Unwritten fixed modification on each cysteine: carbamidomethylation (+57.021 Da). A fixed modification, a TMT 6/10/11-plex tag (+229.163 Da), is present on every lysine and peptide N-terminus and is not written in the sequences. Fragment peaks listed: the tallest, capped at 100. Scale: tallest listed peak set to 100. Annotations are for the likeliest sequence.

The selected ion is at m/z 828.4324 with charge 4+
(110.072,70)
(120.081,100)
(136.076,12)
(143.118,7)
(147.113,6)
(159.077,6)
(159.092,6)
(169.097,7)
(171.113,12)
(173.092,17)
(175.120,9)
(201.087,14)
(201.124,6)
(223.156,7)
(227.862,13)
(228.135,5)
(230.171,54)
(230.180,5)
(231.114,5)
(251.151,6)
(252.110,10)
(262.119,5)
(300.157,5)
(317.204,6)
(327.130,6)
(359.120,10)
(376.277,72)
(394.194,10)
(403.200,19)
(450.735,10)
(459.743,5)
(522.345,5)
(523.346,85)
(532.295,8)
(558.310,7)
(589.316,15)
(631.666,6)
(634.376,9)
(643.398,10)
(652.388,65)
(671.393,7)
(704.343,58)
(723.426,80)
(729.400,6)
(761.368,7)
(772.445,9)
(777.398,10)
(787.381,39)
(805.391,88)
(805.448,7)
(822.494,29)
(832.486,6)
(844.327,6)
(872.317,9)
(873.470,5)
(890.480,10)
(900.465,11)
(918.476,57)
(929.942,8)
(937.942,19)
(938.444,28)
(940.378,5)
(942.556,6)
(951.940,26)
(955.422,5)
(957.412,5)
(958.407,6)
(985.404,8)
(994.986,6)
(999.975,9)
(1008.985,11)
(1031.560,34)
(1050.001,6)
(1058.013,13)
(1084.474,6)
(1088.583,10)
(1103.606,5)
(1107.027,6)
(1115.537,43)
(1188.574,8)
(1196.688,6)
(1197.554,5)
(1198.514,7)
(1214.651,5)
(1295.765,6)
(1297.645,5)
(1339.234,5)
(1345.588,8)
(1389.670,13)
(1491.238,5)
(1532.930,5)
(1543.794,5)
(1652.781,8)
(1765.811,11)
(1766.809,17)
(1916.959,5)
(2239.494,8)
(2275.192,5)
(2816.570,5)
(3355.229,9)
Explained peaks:
376.277	y1+ +K
523.346	y2+ +F
652.388	y3+ +E
723.426	y4+ +A
822.494	y5+ +V
1196.688	y8+ +NFL
1295.765	y9+ +V
317.204	b1+ +S
532.295	b3+ +TN
589.316	b4+ +G
704.343	b5+ +D
805.391	b6+ +T
918.476	b7+ +L
1031.560	b8+ +L
1088.583	b9+ +G
1389.670	b12+ +GED
1765.811	b15+ +FDN
951.940	b16++ +H
1058.013	b18++ +IV
1188.574	b20++ +NF
634.376	y3-H2O+
787.381	b6-H2O+
900.465	b7-H2O+
999.975	b17-NH3++
777.398	a6+
890.480	a7+
143.118	int LG-CO
171.113	int LG
173.092	int AE-CO
201.087	int AE
223.156	int HI-CO
228.135	int LGG
251.151	int HI
252.110	int NH
262.119	int NF
300.157	int VAE
359.120	int GGED
110.072	immonium H
120.081	immonium F
230.171	intact tag
1766.809	b15+ isotope
Ranking: {"STNGDTLLGGEDFDNHIVNFLVAEFK": "confident, 99%"}
Elemental formula: C143[13C]8H230N34[15N]2O47
Explained intensity: 70%
Bonds covered: 19 of 25
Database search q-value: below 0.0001
Protein: Heat shock 70 kDa protein cognate 5 (Hsc70-5, P29845)
Protein's organism: Drosophila melanogaster

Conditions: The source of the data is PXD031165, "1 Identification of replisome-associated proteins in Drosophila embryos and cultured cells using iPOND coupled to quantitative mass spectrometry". The specimen is from Drosophila melanogaster. Experimental condition: extract: iPOND streptavidin pull-down of EdU-labelled nascent chromatin; multiplexed conditions: EdU pulse and thymidine chase replicates. The protein sample was treated with trypsin for digestion. Note that fragmentation was by HCD.